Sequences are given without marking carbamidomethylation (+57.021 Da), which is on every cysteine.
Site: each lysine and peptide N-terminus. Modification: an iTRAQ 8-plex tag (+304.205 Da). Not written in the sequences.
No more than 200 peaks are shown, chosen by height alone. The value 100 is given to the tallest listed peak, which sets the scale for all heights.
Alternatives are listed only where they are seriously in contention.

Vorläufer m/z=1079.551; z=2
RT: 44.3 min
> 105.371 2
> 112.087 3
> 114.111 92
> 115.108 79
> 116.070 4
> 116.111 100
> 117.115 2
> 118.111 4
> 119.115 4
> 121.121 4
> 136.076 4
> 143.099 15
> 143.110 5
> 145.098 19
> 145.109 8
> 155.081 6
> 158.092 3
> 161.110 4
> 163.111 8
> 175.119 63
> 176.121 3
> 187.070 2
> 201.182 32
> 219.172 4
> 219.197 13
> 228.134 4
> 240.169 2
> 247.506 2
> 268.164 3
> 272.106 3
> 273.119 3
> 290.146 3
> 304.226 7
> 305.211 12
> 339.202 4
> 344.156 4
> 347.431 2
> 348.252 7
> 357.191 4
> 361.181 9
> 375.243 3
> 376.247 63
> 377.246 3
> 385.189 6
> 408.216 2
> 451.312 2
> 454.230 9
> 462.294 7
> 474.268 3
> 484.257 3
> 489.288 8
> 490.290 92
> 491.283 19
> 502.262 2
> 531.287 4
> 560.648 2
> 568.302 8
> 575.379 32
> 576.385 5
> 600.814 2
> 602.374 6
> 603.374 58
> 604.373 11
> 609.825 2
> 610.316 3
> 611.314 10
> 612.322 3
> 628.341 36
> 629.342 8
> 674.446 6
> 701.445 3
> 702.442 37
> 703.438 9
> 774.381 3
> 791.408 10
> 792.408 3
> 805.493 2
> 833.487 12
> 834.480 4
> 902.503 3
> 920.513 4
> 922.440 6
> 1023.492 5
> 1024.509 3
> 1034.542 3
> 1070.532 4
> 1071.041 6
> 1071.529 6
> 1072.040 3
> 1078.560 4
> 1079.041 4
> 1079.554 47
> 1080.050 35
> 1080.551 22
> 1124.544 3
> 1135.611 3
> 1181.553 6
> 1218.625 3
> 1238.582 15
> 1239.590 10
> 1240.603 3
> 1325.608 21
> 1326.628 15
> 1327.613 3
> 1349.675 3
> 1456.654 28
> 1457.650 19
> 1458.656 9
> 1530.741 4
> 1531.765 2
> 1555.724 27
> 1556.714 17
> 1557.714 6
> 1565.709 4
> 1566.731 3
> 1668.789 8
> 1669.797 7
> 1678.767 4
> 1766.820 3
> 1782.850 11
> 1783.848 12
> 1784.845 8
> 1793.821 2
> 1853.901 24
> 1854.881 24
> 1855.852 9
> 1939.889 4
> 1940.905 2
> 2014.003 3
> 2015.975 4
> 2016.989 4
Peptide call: ANIVMSGGTTMYPGIADR
Reliability: 0.99
Other candidates: none found
Chemical formula: C85[13C]7H152N25[15N]O29S2 | Theoretical neutral mass: 2157.0865 Da | Matched intensity: 76% | Backbone bonds with an ion: 17 of 17 | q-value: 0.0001 | Specificity: one end was not made by the enzyme
Interpreted peaks: y(1) 175.12, y(2) 290.15, y(3) 361.18, y(4) 474.27, y(5) 531.29, y(6) 628.34, y(7) 791.41, y(8) 922.44, y(9) 1023.49, y(10) 1124.54, y(11) 1181.55, y(12) 1238.58, y(13) 1325.61, y(14) 1456.65, y(15) 1555.72, y(16) 1668.79, y(17) 1782.85, b(1) 376.25, b(2) 490.29, b(3) 603.37, b(4) 702.44, b(5) 833.49, b(6) 920.51, b(8) 1034.54, b(9) 1135.61, b(12) 1530.74, y(1)-NH3 158.09, y(2)-NH3 273.12, y(3)-NH3 344.16, y(6)-NH3 611.31, y(7)-NH3 774.38, b(6)-H2O 902.50, b(10)-H2O 1218.63, b(11)-H2O 1349.68, a(1) 348.25, a(2) 462.29, a(3) 575.38, a(4) 674.45, a(5) 805.49, precursor-H2O++ 1070.53, precursor-NH3++ 1071.04, precursor++ 1079.55, internal PG 155.08, internal AD 187.07, internal NI 228.13, internal PGI 268.16, internal PGIA 339.20, internal PGIAD 454.23, immonium R-NH3 112.09, immonium Y 136.08, cleaved tag 305.21, tag reporter 114.11, tag reporter 115.11, tag reporter 116.11, tag reporter 117.12, tag reporter 118.11, tag reporter 119.12, tag reporter 121.12, y(1) isotope 176.12, a(3) isotope 576.39, b(3) isotope 604.37, y(6)-NH3 isotope 612.32, y(6) isotope 629.34, y(7) isotope 792.41, precursor++ isotope 1080.05, precursor++ 2nd isotope 1080.55, y(12) isotope 1239.59, y(12) 2nd isotope 1240.60, y(14) isotope 1457.65, y(14) 2nd isotope 1458.66, y(16) isotope 1669.80, y(17) isotope 1783.85, y(17) 2nd isotope 1784.85

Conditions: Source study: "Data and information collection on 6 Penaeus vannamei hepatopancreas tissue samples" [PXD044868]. This one is from Penaeus vannamei. Experimental condition: material: hepatopancreas; treatment: white spot syndrome virus infection; time: 12 h post infection. Digestion: trypsin. For these measurements the instrument was Q Exactive HF.